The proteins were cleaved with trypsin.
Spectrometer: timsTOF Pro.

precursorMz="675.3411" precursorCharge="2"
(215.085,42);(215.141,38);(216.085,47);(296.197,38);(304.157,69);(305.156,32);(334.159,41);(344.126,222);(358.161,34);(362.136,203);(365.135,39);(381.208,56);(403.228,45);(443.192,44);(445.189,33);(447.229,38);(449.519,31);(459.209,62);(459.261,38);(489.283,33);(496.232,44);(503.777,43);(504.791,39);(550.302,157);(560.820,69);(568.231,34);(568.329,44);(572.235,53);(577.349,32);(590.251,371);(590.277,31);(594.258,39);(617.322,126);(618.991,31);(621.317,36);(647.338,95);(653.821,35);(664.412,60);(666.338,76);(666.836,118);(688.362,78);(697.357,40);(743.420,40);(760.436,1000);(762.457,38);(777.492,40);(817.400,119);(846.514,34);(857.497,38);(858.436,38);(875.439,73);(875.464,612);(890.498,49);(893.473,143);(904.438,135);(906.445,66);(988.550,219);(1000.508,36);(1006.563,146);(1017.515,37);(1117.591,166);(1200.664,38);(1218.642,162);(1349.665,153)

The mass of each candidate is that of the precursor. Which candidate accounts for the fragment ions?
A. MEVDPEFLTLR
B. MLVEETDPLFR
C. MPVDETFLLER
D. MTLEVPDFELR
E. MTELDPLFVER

Choice E (MTELDPLFVER).

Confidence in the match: 99%
Annotated peaks: y2+ (304.16), y3+ (403.23), y4+ (550.30), y6+ (760.44), y7+ (875.46), y8+ (988.55), y9+ (1117.59), y10+ (1218.64), b3+ (362.14), b5+ (590.25), y6-NH3+ (743.42), y7-NH3+ (858.44), b2-H2O+ (215.09), b3-H2O+ (344.13), b5-H2O+ (572.24), precursor-H2O++ (666.34), precursor-NH3++ (666.84), internal-ELD (358.16), internal-TELD (459.21)
Probably co-isolated: NDLPKPEVLISEAEIAER (3+, m/z 675.03): y5+ (617.32), y6+ (688.36), b8+ (893.47), y8+ (904.44), b9+ (1006.56)